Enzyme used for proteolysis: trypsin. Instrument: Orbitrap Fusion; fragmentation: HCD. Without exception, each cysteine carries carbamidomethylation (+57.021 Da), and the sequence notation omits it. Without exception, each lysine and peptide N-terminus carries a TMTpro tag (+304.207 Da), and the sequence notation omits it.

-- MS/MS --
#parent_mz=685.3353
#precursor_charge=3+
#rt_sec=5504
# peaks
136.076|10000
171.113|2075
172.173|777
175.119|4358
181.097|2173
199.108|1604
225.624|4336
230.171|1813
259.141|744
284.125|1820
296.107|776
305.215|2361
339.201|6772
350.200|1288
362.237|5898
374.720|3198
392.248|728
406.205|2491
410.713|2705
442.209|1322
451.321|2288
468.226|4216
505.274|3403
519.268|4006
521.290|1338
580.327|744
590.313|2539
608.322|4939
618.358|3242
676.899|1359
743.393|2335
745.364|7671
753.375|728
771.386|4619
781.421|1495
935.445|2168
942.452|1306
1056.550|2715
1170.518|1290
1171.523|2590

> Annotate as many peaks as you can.
175.119 y1+
406.205 y4+
505.274 y5+
618.358 y6+
781.421 y7+
1170.518 y11+
392.248 b1+
521.290 b2+
608.322 b3+
771.386 b4+
590.313 b3-H2O+
753.375 b4-H2O+
580.327 a3+
743.393 a4+
136.076 Imm-Y
305.215 whole tag

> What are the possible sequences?
SESYIGGDCYIVSGSR
ID confidence: 99%